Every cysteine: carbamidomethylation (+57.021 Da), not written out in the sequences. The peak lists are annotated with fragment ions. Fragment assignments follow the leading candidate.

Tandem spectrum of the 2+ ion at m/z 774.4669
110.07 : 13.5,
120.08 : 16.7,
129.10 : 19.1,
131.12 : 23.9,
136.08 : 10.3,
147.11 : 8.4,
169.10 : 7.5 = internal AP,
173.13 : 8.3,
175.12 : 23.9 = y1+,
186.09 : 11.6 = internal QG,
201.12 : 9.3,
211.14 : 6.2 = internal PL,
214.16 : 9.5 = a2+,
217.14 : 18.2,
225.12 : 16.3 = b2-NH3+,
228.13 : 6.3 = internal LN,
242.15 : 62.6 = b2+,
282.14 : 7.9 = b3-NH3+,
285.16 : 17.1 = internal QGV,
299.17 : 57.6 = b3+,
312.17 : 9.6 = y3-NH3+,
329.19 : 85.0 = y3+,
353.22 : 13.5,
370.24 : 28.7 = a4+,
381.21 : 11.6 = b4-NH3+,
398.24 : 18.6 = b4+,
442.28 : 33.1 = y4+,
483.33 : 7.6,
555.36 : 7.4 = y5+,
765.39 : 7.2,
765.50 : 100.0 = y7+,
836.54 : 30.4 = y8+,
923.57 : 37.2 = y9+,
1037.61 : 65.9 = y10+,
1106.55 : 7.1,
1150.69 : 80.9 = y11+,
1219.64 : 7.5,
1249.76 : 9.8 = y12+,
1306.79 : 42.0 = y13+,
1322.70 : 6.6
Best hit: LQGVLNSAPLLLPGR
Reliability: 99%
Chemical formula: C70H122N20O19 | Error: -0.2 ppm

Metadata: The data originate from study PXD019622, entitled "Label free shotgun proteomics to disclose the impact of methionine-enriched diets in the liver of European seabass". The material is from Dicentrarchus labrax. Sample details: material: liver; time: 85 days of feeding. Digested with trypsin. The mass spectrometer was Q Exactive.